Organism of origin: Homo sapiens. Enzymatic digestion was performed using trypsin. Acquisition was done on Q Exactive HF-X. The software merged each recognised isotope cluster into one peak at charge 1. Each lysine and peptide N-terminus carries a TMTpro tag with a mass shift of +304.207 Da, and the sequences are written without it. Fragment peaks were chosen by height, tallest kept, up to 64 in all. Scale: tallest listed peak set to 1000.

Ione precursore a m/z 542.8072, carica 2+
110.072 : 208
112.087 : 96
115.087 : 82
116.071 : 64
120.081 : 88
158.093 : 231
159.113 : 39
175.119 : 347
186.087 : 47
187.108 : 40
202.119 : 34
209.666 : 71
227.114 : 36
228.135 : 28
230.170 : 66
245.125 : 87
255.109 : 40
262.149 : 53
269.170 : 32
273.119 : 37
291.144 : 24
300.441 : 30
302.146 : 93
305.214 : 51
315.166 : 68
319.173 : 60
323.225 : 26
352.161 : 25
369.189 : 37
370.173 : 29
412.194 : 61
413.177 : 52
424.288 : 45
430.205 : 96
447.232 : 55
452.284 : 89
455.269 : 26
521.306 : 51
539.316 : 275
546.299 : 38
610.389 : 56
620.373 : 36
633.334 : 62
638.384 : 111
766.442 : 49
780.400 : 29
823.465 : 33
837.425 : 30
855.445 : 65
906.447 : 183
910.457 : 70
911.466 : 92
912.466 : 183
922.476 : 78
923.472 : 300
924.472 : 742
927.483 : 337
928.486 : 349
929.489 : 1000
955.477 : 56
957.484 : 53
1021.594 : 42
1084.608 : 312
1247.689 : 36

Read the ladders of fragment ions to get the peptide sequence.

The precursor ion (m/z 542.8072, charge 2+) has a neutral mass of 1083.600 Da.

Take water plus a proton (19.018) as the start and read the y series from the C-terminus:
y1 175.119: +156.101 = R
y2 262.149: +87.030 = S
y3 319.173: +57.024 = G
y4 447.232: +128.059 = Q
y5 546.299: +99.067 = V
y6 633.334: +87.035 = S
Subtract the last y ion from the whole peptide (MH+): 451.27 = F with the terminal +304.21

b series, N-terminal residue first, counted from a proton (1.007):
b1 452.284: +451.277 = F with the terminal +304.21
b2 539.316: +87.032 = S
b3 638.384: +99.068 = V
b4 766.442: +128.058 = Q
b5 823.465: +57.023 = G
Gap between the last b ion and the whole peptide (MH+, less water): 243.13 = a mass that would fit R + S

The sequence assigned to this spectrum is FSVQGSR, and its computed mass is 1083.600 Da.

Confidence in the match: 0.99
Ions assigned:
- R-NH3 immonium, 112.09
- F immonium, 120.08
- y(1)-NH3, 158.09
- y(1), 175.12
- y(2)-NH3, 245.13
- internal QGS-H2O, 255.11
- y(2), 262.15
- internal QGS, 273.12
- y(3)-NH3, 302.15
- whole tag, 305.21
- internal SVQ, 315.17
- y(3), 319.17
- a(1), 424.29
- y(4)-NH3, 430.21
- y(4), 447.23
- b(1), 452.28
- b(2)-H2O, 521.31
- b(2), 539.32
- y(5), 546.30
- a(3), 610.39
- b(3)-H2O, 620.37
- y(6), 633.33
- b(3), 638.38
- b(4), 766.44
- b(5), 823.47
- prec, 1084.61